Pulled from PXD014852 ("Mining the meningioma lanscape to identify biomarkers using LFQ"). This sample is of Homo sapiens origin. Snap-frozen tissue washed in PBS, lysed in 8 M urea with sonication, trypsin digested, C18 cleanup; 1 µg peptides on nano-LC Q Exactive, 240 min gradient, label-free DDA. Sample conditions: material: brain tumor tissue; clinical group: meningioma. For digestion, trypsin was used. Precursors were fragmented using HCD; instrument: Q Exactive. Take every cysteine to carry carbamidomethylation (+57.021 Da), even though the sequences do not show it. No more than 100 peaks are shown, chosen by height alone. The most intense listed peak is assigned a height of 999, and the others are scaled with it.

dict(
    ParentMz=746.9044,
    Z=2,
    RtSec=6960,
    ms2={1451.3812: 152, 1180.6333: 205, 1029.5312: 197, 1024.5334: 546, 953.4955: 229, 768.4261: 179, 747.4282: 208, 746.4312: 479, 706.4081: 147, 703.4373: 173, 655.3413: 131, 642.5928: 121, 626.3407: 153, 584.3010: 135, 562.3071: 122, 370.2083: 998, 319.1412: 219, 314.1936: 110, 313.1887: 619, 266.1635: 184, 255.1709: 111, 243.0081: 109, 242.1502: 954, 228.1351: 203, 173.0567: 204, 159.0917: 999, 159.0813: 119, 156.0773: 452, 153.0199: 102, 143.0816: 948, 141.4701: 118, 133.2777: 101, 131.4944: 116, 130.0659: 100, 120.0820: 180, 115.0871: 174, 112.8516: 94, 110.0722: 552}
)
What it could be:
1. (carb)-VVAGVANALAHKYH, probability 90%
Formula: C67H105N21O18; Error: -0.3 ppm; Explained intensity: 67%; Precursor neutral mass: 1491.794 Da
Peak assignments: 110.0722: imm. H, 115.0871: a1, 143.0816: b1, 156.0773: y1, 228.1351: internal-VAG, 242.1502: b2, 266.1635: internal-HK, 313.1887: b3, 314.1936: b3 iso1, 319.1412: y2, 370.2083: b4, 562.3071: y10²⁺, 584.3010: y4, 626.3407: y12²⁺, 655.3413: y5, 768.4261: y6, 953.4955: y8, 1024.5334: y9, 1029.5312: b11-NH3, 1180.6333: y11